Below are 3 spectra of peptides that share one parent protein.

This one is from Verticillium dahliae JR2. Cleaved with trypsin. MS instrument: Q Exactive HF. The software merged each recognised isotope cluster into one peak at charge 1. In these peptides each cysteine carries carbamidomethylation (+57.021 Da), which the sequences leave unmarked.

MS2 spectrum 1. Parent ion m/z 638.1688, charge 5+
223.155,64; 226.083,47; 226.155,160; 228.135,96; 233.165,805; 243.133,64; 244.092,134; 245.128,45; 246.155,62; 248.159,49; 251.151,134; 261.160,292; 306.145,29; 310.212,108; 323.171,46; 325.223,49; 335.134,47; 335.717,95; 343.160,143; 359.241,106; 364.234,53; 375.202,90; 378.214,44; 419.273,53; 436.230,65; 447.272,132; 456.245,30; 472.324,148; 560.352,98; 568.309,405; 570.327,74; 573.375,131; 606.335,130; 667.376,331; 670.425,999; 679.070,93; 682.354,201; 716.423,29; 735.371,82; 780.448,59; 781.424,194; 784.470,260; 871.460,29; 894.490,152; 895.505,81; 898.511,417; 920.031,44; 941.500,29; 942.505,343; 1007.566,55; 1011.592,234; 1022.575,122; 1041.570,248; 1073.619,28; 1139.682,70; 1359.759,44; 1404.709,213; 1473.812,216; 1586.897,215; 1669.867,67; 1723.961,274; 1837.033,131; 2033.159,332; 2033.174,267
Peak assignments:
ion	m/z
internal-LH-CO	223.155
internal-PK	226.155
internal-LN	228.135
a2	233.165
internal-DGA	244.092
y2	246.155
internal-LH	251.151
b2	261.160
internal-VLP	310.212
internal-PKV	325.223
internal-NGY	335.134
y6++	335.717
internal-VDGA	343.160
y3	359.241
internal-LHL	364.234
b3	375.202
b8++	436.230
internal-PVLH	447.272
y4	472.324
internal-PVLHL	560.352
internal-PKVDGA	568.309
y5	573.375
b13-NH3++	667.376
y6	670.425
y7	784.470
b8	871.460
y8	898.511
b9	942.505
y9	1011.592
b10	1041.570
y19++	1073.619
y10	1139.682
y12	1359.759
y13	1473.812
y14	1586.897
y15	1723.961
y16	1837.033
y18	2033.159
Likeliest peptide: FLNPKVDGAVLPVLHLNGYKINNPTLLAR (prob. 99%)

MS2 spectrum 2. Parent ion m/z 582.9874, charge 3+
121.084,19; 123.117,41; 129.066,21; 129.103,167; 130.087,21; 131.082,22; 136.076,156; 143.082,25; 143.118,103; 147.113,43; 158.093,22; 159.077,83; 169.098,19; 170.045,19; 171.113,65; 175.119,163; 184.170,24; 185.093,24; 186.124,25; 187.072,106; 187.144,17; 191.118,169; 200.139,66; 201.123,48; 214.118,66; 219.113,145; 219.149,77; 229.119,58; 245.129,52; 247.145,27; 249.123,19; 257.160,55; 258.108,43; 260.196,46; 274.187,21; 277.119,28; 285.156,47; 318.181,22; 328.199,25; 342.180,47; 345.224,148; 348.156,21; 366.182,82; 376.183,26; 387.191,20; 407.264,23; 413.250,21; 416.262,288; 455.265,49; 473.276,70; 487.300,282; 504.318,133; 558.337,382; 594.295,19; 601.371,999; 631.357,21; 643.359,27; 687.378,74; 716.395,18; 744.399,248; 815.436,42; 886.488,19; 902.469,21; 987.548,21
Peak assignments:
ion	m/z
y1-H2O	129.103
y1-NH3	130.087
y1	147.113
b2	200.139
y2	260.196
internal-NVA	285.156
internal-VAF	318.181
internal-PPF	342.180
internal-AFE	348.156
y3	407.264
b4	413.250
internal-PPFL	455.265
y4	504.318
y5	601.371
b6	631.357
y6	716.395
y9	987.548
Likeliest peptide: AKNVAFETGLDPPFLK (prob. 99%)

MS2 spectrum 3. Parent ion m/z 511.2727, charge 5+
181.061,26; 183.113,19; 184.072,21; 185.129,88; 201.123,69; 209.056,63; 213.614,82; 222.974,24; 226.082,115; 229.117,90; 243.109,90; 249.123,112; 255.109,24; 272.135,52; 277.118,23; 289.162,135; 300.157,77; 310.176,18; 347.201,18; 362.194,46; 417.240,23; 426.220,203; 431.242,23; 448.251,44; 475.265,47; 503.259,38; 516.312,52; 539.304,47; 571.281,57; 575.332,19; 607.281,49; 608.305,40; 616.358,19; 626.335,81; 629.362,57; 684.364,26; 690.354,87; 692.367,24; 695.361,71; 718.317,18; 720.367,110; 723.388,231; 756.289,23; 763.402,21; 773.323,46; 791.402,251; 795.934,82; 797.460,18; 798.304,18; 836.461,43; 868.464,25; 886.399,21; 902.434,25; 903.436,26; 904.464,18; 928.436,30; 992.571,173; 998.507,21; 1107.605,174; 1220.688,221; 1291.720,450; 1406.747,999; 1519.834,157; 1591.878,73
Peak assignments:
ion	m/z
internal-SL-H2O	183.113
internal-LA	185.129
internal-SL	201.123
y3++	213.614
b2-NH3	226.082
internal-ID	229.117
b2	243.109
y2-NH3	272.135
y2	289.162
internal-AID	300.157
y6++	362.194
y3	426.220
y11+++	431.242
y4	539.304
y5	626.335
y12-NH3++	695.361
y6	723.388
y14++	795.934
y7	836.461
y8	992.571
b18-H2O++	998.507
y9	1107.605
y10	1220.688
y11	1291.720
y12	1406.747
y13	1519.834
Likeliest peptide: NQTDRFSLAIDAIDRIPSLHNR (prob. 99%)

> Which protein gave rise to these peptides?
Phosphoketolase (BJF96_g5862, A0A2J8DGH6).

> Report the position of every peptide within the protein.
FLNPKVDGAVLPVLHLNGYKINNPTLLAR (212-240), NQTDRFSLAIDAIDRIPSLHNR (755-776), AKNVAFETGLDPPFLK (791-806).

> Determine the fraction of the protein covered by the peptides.
67 of 818 residues covered (8%).